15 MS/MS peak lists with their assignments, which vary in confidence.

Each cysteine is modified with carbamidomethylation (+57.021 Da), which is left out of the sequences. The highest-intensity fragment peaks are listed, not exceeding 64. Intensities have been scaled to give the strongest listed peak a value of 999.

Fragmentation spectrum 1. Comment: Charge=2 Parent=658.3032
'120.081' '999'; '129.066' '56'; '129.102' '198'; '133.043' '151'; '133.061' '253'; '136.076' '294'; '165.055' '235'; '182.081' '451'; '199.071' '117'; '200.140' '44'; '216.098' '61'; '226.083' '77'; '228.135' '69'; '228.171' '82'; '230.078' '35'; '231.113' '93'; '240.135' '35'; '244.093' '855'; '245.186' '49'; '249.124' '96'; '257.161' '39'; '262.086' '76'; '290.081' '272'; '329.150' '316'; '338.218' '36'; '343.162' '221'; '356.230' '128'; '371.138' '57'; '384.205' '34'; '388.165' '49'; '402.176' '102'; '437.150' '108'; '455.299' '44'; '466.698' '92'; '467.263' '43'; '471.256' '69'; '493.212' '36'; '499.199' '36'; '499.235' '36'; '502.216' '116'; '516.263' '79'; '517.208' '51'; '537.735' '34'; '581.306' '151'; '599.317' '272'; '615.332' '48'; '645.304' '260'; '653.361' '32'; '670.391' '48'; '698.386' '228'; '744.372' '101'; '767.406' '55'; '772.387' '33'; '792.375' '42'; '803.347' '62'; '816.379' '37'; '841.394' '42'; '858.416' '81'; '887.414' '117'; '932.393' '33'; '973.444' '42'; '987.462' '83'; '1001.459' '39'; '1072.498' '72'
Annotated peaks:
182.081  y1 +Y
329.150  y2 +F
973.444  y7
244.093  b2 +DQ
343.162  b3 +V
471.256  b4 +K
599.317  b5 +Q
698.386  b6 +V
858.416  b7 +C
987.462  b8 +E
226.083  b2-H2O
581.306  b5-H2O
841.394  b7-NH3
216.098  a2
670.391  a6
200.140  internal QV-CO
228.135  internal QV
228.171  internal VK
257.161  internal KQ
262.086  internal CE-CO
290.081  internal CE
356.230  internal QVK
388.165  internal QVC
437.150  internal CEF
455.299  internal VKQV
516.263  internal KQVC
517.208  internal QVCE
120.081  imm F
133.043  imm C(cam)
136.076  imm Y
ID: DQVKQVCEFY, probability 99%
Protein match: V-type proton ATPase subunit (vha-16, Q95YD5)
Neutral mass: 1314.592 Da
Residues the ladder does not order: D1-Q2

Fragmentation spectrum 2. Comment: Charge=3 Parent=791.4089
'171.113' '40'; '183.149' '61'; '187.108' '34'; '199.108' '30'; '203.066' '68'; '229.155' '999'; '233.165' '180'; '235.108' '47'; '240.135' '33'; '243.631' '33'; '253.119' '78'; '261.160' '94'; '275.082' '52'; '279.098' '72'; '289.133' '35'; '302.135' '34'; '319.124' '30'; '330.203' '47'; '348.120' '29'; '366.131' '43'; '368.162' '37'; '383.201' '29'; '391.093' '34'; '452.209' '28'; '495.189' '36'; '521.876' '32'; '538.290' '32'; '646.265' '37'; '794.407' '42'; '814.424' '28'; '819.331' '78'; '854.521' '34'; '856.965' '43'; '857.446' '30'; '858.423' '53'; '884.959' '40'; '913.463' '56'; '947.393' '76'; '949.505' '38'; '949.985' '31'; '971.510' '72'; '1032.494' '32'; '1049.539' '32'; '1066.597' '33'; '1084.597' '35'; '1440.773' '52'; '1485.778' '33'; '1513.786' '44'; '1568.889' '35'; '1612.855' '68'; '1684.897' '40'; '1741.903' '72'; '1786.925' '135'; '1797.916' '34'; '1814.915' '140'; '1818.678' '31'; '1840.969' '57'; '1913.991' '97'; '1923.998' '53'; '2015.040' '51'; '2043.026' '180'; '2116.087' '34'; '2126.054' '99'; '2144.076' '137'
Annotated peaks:
229.155  y2 +PL
330.203  y3 +T
203.066  b2 +SD
302.135  b3 +V
819.331  b8
947.393  b9 +Q
858.423  b15++
1814.915  b16 +V
1913.991  b17 +V
2043.026  b18 +E
2144.076  b19 +T
2126.054  b19-H2O
1786.925  a16
2116.087  a19
171.113  internal TP-CO
199.108  internal TP
275.082  internal GGC
289.133  internal CK
ID: SDVGGCKDQIEKLREVVETPL, probability 90%
Protein match: 26S proteasome regulatory subunit 7 (rpt-1, Q18787)
Neutral mass: 2371.205 Da
Residues the ladder does not order: S1-D2, G4-D8, I10-E15, P20-L21

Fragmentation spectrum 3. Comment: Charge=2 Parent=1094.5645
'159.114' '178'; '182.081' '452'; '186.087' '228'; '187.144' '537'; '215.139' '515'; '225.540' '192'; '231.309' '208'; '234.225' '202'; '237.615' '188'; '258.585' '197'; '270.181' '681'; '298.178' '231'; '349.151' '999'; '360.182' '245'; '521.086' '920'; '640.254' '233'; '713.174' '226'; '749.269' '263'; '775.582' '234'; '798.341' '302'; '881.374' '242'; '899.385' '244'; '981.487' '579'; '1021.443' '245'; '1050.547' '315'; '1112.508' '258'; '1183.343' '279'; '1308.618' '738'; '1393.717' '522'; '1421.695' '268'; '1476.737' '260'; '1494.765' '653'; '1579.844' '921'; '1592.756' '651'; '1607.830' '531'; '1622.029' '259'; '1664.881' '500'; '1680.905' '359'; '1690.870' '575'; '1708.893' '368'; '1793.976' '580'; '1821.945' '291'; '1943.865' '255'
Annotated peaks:
182.081  y1 +Y
1592.756  y14
270.181  b3 +GVI
1393.717  b13
1494.765  b14 +T
1607.830  b15 +I
1708.893  b16 +T
1821.945  b17 +I
349.151  y3-H2O
1476.737  b14-H2O
1690.870  b16-H2O
1579.844  a15
1793.976  a17
ID: GVIINVPREDGNETITIQGY, probability 90%
Protein match: K Homology domain-containing protein (vgln-1, Q17832)
Neutral mass: 2187.114 Da
Residues the ladder does not order: G1-I3, I4-V6, P7-E13, Q18-G19

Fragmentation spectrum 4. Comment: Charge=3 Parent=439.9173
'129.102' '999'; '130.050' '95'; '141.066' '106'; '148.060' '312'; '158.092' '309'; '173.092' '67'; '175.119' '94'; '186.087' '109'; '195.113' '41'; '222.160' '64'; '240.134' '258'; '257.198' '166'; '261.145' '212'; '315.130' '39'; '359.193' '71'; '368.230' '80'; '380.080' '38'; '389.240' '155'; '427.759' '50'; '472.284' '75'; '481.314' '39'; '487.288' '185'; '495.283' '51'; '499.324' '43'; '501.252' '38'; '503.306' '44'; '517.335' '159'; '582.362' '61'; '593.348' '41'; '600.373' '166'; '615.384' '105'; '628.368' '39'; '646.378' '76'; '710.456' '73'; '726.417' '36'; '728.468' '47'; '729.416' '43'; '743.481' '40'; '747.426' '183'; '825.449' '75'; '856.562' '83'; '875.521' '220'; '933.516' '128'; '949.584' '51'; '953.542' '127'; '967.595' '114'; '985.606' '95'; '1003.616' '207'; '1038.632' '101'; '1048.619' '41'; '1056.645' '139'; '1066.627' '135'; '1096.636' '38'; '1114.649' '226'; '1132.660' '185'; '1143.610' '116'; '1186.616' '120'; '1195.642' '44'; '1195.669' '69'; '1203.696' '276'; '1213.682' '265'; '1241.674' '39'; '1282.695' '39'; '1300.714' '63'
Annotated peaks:
148.060  y1 +E
261.145  y2 +I
389.240  y3 +K
517.335  y4 +K
646.378  y5 +E
747.426  y6 +T
875.521  y7 +K
1003.616  y8 +K
1132.660  y9 +E
1203.696  y10 +A
186.087  b2 +NA
315.130  b3 +E
130.050  y1-H2O
499.324  y4-H2O
628.368  y5-H2O
729.416  y6-H2O
985.606  y8-H2O
1114.649  y9-H2O
593.348  y10-H2O++
158.092  a2
359.193  internal KTE
487.288  internal EKKT
ID: NAEKKTEKKIE, probability 99%
Protein match: Long chain fatty acid elongase 6 (elo-6, Q20303)
Neutral mass: 1316.730 Da
Residues the ladder does not order: none

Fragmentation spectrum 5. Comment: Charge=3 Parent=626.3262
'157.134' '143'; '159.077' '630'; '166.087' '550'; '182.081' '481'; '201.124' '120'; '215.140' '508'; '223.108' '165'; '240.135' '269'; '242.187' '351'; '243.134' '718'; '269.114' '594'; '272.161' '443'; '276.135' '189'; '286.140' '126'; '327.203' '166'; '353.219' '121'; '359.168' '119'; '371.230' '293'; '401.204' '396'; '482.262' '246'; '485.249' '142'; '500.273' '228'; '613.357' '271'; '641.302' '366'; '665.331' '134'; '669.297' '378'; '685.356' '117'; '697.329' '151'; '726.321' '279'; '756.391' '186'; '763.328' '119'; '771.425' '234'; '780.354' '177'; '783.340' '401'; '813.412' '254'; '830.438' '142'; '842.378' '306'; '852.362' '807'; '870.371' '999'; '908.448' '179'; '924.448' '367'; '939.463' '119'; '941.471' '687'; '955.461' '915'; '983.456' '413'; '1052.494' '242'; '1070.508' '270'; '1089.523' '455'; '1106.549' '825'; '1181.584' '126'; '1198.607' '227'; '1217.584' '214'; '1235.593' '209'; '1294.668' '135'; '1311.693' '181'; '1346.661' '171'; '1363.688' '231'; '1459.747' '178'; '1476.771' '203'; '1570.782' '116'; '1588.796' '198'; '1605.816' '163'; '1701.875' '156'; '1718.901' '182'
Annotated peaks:
166.087  y1 +F
665.331  y6
780.354  y7 +D
908.448  y8 +K
1106.549  y10 +PT
1235.593  y11 +E
1363.688  y12 +K
1476.771  y13 +I
1605.816  y14 +E
1718.901  y15 +L
159.077  b2 +SA
272.161  b3 +L
401.204  b4 +E
771.425  b7 +IKE
276.135  y2-H2O
763.328  y7-NH3
1089.523  y10-NH3
1217.584  y11-H2O
1346.661  y12-NH3
1459.747  y13-NH3
1588.796  y14-NH3
1701.875  y15-NH3
327.203  internal PTK
353.219  internal EIK-H2O
371.230  internal EIK
500.273  internal EIKE
685.356  internal PTKDKD
ID: SALEIKEPTKDKDAGQF, probability 99%
Protein match: Disorganized muscle protein 1 (dim-1, Q18066)
Neutral mass: 1875.957 Da
Residues the ladder does not order: S1-A2, P8-T9, K12-Q16

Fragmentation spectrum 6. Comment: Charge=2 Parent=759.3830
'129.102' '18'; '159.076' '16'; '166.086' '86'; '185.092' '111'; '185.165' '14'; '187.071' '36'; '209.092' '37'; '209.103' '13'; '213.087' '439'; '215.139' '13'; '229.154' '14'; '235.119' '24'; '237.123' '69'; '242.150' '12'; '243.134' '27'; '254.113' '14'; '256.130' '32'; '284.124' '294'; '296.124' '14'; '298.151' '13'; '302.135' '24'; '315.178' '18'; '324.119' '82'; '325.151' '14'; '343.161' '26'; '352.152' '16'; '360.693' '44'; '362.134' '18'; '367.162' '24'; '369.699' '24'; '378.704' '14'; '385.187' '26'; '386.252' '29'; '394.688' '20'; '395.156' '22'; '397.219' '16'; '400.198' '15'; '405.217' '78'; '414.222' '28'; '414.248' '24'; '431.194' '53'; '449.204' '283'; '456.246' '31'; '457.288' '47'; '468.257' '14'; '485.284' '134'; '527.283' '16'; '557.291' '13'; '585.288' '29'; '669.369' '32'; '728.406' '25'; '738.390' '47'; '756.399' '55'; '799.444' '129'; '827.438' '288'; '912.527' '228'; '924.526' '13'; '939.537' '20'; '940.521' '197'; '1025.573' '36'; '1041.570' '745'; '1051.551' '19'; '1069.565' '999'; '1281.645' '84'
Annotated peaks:
166.086  y1 +F
237.123  y2 +A
352.152  y3 +D
449.204  y4 +P
315.178  b3 +SRA
414.248  b4 +V
485.284  b5 +A
669.369  b7 +PS
756.399  b8 +S
378.704  b8++
827.438  b9 +A
414.222  b9++
940.521  b10 +L
1069.565  b11 +E
1281.645  b13 +PD
431.194  y4-H2O
298.151  b3-NH3
397.219  b4-NH3
468.257  b5-NH3
738.390  b8-H2O
369.699  b8-H2O++
405.217  b9-H2O++
1051.551  b11-H2O
386.252  a4
457.288  a5
728.406  a8
799.444  a9
912.527  a10
1041.570  a11
159.076  internal SA
185.092  internal PS
187.071  internal DA
213.087  internal PD
215.139  internal LE-CO
242.150  internal AVA
243.134  internal LE
256.130  internal APS
284.124  internal PDA
343.161  internal APSS
456.246  internal PSSAL
585.288  internal PSSALE
ID: SRAVAPSSALEPDAF, probability 99%
Neutral mass: 1516.751 Da
Residues the ladder does not order: S1-A3, P6-S7

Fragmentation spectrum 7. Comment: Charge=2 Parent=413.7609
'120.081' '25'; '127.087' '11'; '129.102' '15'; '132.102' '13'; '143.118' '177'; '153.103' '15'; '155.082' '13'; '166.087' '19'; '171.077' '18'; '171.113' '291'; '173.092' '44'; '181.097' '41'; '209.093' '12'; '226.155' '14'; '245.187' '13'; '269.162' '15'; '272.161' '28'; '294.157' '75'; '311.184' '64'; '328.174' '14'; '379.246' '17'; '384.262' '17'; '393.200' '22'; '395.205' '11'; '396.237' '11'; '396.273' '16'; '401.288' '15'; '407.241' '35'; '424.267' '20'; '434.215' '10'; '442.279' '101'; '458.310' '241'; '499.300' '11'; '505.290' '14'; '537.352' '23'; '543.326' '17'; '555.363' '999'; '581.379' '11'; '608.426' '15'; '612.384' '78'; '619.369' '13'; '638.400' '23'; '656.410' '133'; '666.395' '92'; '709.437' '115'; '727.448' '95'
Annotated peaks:
132.102  y1 +L
245.187  y2 +L
401.288  y3 +R
458.310  y4 +G
555.363  y5 +P
656.410  y6 +T
727.448  y7 +A
171.113  b2 +VA
272.161  b3 +T
384.262  y3-NH3
638.400  y6-H2O
709.437  y7-H2O
153.103  b2-H2O
143.118  a2
127.087  internal PG-CO
155.082  internal PG
173.092  internal AT
311.184  internal PGR
424.267  internal PGRL
ID: VATPGRLL, probability 75% / VATPGRLI, probability 25%
The sequence fits with Ile and with Leu.
Neutral mass: 825.507 Da

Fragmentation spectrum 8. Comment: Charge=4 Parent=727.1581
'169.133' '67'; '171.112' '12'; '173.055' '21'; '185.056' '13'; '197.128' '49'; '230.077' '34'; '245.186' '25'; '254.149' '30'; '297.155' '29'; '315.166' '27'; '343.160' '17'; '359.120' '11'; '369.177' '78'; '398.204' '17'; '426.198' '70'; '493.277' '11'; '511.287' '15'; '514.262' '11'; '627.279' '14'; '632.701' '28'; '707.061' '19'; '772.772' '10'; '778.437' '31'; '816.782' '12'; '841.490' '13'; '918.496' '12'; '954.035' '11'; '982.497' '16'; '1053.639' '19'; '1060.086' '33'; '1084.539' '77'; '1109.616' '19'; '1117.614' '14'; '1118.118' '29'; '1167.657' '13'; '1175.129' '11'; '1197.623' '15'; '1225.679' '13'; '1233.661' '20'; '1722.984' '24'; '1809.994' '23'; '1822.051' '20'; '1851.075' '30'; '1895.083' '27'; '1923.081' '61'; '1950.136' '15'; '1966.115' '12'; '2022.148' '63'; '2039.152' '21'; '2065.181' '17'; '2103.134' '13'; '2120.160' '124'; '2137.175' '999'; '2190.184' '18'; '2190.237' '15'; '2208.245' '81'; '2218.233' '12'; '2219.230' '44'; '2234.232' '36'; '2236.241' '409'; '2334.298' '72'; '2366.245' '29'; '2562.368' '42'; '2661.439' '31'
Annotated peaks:
245.186  y2 +LL
1167.657  y12
514.262  b5
1084.539  b10
1197.623  b11 +I
1809.994  b17
1923.081  b18 +I
2022.148  b19 +V
2137.175  b20 +D
2236.241  b21 +V
778.437  b22+++ +P
2661.439  b26
2120.160  b20-NH3
1060.086  b20-H2O++
2218.233  b21-H2O
2219.230  b21-NH3
1109.616  b21-H2O++
1895.083  a18
2208.245  a21
169.133  internal VP-CO
171.112  internal GL
173.055  internal GD
197.128  internal VP
230.077  internal ND
254.149  internal PVG
343.160  internal GDGL
369.177  internal PVGD
426.198  internal PVGDG
ID: GNDKVIREGDIVKRTGAIVDVPVGDGLL, probability 90%
Protein match: ATP synthase subunit alpha, mitochondrial (atp-1, Q9XXK1)
Neutral mass: 2904.603 Da
Residues the ladder does not order: G1-V5, I6-D10, V12-G16, V23-G26

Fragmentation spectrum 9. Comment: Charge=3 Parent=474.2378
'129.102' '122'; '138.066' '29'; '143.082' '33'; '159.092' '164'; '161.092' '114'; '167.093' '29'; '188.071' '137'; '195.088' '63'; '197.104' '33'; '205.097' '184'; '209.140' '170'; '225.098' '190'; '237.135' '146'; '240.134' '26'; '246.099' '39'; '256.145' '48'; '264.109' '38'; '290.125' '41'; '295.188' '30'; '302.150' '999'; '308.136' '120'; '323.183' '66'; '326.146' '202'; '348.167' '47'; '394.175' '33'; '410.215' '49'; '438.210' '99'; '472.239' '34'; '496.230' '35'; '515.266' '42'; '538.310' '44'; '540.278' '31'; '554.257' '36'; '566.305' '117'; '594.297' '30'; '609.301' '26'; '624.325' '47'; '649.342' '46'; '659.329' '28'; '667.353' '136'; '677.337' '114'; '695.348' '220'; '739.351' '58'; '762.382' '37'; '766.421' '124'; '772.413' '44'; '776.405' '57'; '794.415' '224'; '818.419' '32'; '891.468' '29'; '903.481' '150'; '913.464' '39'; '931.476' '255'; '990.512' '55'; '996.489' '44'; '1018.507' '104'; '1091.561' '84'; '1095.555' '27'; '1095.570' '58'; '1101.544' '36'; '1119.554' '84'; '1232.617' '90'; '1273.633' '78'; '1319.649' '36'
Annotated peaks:
205.097  y1 +W
302.150  y2 +P
496.230  y4 +GH
624.325  y5 +K
739.351  y6 +D
996.489  y8 +EK
1095.555  y9 +V
1232.617  y10 +H
1319.649  y11 +S
326.146  b3 +TSH
554.257  b5 +VE
1119.554  b10
308.136  b3-H2O
1101.544  b10-H2O
161.092  a2
1091.561  a10
323.183  internal KGH
438.210  internal DKGH
472.239  internal VEKD
159.092  imm W
ID: TSHVEKDKGHPW, probability 99%
Protein match: Delta(12) fatty acid desaturase fat-2 (fat-2, G5EGA5)
Neutral mass: 1419.692 Da
Residues the ladder does not order: G9-H10

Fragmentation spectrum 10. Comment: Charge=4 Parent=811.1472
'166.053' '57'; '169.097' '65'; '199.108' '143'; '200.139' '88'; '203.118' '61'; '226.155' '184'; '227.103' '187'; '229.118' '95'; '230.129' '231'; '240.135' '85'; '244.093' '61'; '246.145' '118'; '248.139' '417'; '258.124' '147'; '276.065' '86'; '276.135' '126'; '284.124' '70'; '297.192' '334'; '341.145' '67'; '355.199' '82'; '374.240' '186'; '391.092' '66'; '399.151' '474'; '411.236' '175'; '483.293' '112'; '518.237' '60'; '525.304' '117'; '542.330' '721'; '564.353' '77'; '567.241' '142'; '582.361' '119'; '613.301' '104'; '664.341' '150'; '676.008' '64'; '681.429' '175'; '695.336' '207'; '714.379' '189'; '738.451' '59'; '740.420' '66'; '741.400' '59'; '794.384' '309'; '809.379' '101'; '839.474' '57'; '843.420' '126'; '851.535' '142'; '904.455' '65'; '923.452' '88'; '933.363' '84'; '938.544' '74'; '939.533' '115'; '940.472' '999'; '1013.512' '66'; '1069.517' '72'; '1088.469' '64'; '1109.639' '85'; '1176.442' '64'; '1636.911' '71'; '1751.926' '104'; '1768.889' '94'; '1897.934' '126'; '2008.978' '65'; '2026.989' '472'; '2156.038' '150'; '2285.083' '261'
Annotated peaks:
246.145  y2 +NL
374.240  y3 +K
542.330  y5 +PA
714.379  y7 +GD
843.420  y8 +E
940.472  y9 +P
1069.517  y10 +E
276.135  b2 +QF
229.118  y2-NH3
525.304  y5-NH3
923.452  y9-NH3
258.124  b2-H2O
613.301  b5-NH3
741.400  b6-NH3
839.474  b7-H2O
938.544  b8-H2O
939.533  b8-NH3
1109.639  b10-NH3
1636.911  b15-NH3
1751.926  b16-NH3
2026.989  b18-NH3
1013.512  b18-H2O++
2156.038  b19-NH3
2285.083  b20-NH3
248.139  a2
169.097  internal PA
199.108  internal EP-CO
200.139  internal AK
226.155  internal PK
227.103  internal EP
244.093  internal NE
276.065  internal DC
284.124  internal PEG
297.192  internal PAK
341.145  internal GDPA
355.199  internal PKE
391.092  internal DCD
399.151  internal PEGD
411.236  internal PAKN
483.293  internal PKEK
567.241  internal PEGDPA
582.361  internal PKEKV
681.429  internal PKEKVV
ID: QFPKEKVVGINEKGVDCDEEPEGDPAKNL, probability 90%
Protein match: DNA-directed RNA polymerases I and III subunit RPAC1 (rpac-40, Q9UAY9)
Neutral mass: 3240.560 Da
Residues the ladder does not order: Q1-F2, P3-E19, G23-D24, P25-A26, N28-L29

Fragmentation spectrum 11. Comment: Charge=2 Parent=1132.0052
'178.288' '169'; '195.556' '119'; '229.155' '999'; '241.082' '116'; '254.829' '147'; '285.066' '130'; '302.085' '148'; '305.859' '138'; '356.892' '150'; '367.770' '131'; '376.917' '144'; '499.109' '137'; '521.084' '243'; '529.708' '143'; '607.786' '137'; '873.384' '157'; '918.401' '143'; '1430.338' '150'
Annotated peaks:
229.155  y2 +PL
873.384  b8
ID: CISGQVNNPCTVEEEMSVPL, probability 60%
Neutral mass: 2261.996 Da

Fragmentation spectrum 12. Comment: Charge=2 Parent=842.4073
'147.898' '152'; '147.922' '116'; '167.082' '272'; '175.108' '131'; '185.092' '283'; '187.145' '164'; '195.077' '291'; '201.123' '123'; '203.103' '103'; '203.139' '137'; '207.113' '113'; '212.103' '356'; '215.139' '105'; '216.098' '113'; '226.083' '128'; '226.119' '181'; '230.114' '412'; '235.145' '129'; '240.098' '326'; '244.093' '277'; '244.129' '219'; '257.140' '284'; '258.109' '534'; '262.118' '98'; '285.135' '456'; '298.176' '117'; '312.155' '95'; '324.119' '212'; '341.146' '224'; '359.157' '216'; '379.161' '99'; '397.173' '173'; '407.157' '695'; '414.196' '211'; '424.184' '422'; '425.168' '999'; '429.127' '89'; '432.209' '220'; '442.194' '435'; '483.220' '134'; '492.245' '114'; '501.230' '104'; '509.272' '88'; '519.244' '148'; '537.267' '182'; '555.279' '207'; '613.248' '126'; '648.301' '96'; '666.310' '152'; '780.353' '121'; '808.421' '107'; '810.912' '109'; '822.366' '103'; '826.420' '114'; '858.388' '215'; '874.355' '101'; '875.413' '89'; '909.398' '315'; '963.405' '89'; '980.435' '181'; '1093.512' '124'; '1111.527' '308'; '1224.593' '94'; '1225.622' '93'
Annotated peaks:
203.139  y2 +AL
808.421  y7
1111.527  y10 +STD
258.109  b2 +QE
359.157  b3 +T
1093.512  y10-H2O
240.098  b2-H2O
341.146  b3-H2O
442.194  b4-H2O
555.279  b5-H2O
858.388  b8-H2O
230.114  a2
432.209  internal STDK
ID: QETTISTDKSFNEAL, probability 85%
Protein match: Ribosomal RNA processing protein 1 homolog (rrp-1, Q18674)
Neutral mass: 1682.800 Da
Residues the ladder does not order: Q1-E2, T4-I5, S6-D8, K9-E13, A14-L15

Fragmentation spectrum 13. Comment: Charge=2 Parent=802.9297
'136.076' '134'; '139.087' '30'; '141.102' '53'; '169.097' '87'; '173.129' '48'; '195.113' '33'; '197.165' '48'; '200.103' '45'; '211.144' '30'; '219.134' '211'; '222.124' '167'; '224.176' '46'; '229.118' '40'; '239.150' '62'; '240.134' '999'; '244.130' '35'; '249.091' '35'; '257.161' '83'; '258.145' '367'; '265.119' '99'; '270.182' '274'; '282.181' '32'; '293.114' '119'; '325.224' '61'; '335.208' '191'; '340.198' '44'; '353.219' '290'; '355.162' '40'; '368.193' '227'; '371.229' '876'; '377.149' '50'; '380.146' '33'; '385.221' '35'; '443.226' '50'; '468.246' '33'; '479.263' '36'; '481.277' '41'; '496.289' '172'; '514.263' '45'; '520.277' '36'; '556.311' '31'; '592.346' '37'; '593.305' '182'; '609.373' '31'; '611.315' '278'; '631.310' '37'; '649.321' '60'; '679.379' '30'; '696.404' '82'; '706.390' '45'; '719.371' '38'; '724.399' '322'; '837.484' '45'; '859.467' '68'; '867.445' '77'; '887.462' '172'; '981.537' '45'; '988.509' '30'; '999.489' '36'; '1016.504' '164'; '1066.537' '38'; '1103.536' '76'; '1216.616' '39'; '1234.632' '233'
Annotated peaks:
219.134  y2 +SL
867.445  y7
1066.537  y9 +AQ
1234.632  y11 +PA
258.145  b2 +EK
371.229  b3 +L
981.537  b9
1216.616  y11-H2O
240.134  b2-H2O
353.219  b3-H2O
592.346  b6-H2O
141.102  internal PA-CO
169.097  internal PA
200.103  internal AQ
211.144  internal LP
229.118  internal DI
244.130  internal KD
257.161  internal QK
265.119  internal YE-CO
282.181  internal LPA
293.114  internal YE
368.193  internal PAAQ
380.146  internal YES
443.226  internal AQKD
496.289  internal PAAQK
520.277  internal KDIY
611.315  internal PAAQKD
136.076  imm Y
ID: EKLPAAQKDIYESL, probability 90%
Protein match: HMG box domain-containing protein (penr-1, O16487)
Neutral mass: 1603.845 Da
Residues the ladder does not order: E1-K2, P4-A5, A6-Q7, K8-D9, I10-E12, S13-L14

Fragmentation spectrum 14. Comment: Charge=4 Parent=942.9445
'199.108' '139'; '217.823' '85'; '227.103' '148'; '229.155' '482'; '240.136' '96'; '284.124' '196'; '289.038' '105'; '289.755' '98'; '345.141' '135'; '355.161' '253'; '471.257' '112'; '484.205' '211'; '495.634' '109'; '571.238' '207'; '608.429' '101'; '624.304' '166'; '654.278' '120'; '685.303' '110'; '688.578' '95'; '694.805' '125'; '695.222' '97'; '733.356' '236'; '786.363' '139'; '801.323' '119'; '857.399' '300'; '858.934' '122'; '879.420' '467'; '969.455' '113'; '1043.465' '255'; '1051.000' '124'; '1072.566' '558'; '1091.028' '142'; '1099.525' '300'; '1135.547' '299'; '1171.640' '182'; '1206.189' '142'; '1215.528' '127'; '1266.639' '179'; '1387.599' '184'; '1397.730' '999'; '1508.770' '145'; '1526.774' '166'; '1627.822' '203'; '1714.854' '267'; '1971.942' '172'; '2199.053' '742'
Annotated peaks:
1072.566  y9
1171.640  y10 +V
1397.730  y12 +PE
1526.774  y13 +E
1627.822  y14 +T
1714.854  y15 +S
1971.942  y18 +GAE
1051.000  y19++ +E
1099.525  y20++ +P
733.356  y20+++
786.363  b7
857.399  b8 +A
1043.465  b10 +GE
1387.599  b13 +TEN
1508.770  y13-H2O
685.303  b13-H2O++
199.108  internal PE-CO
227.103  internal PE
284.124  internal PEG
345.141  internal TEN
355.161  internal APEG
484.205  internal PEGAE
571.238  internal PEGAES
ID: GDQKDELAGETENIAPEGAESTEPEVPREKTAEEL, probability 90%
Protein match: Hyaluronan/mRNA-binding protein domain-containing protein (vig-1, H2KYR1)
Neutral mass: 3767.749 Da
Residues the ladder does not order: G1-L7, G9-E10, T11-N13, I14-A15, G18-E20, P24-E25, P27-L35

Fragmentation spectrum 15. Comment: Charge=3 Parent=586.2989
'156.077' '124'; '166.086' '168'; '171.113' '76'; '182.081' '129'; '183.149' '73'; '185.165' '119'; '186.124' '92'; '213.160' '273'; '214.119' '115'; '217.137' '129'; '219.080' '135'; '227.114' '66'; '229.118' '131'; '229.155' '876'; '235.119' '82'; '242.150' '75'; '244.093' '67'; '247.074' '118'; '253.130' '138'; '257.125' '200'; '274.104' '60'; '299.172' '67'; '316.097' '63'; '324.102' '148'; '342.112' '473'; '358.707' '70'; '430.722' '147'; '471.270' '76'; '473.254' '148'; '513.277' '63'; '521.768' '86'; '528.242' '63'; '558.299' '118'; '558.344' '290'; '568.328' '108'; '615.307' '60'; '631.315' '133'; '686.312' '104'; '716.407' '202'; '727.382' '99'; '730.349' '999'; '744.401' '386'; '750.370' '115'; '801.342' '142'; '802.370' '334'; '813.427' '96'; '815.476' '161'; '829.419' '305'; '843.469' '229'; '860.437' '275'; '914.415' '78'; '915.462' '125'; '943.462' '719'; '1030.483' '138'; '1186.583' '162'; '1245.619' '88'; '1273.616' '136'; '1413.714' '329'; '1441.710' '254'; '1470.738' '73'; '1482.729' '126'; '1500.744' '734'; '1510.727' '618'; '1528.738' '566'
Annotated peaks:
229.155  y2 +PL
513.277  b4
802.370  b7 +SSD
915.462  b8 +I
1030.483  b9 +D
1186.583  b10 +R
1273.616  b11 +S
1441.710  b13 +PA
1528.738  b14 +S
1510.727  b14-H2O
1245.619  a11
1413.714  a13
1500.744  a14
ID: RLNESSDIDRSPASPL, probability 99%
Protein match: KH domain-containing protein akap-1 (akap-1, Q09285)
Neutral mass: 1755.875 Da
Residues the ladder does not order: R1-E4, S5-D7, P12-A13, P15-L16
Looks chimeric with: ASGRTTGIVLDTGDGVTH, charge 3, m/z 586.30; its peaks: y1 156.077, y2 257.125, y5 528.242, b7 631.315, y7 686.312, b8 744.401, y8 801.342, b9 843.469

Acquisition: Taxon: Caenorhabditis elegans. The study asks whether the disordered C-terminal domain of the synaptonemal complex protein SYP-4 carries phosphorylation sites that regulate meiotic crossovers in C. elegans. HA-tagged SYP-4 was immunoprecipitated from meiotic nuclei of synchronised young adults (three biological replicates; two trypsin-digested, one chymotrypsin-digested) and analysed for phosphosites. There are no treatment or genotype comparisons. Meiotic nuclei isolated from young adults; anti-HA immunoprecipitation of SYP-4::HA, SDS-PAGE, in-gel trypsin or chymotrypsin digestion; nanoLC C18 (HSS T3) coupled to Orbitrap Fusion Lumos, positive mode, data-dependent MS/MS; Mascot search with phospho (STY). Digestion was done with chymotrypsin.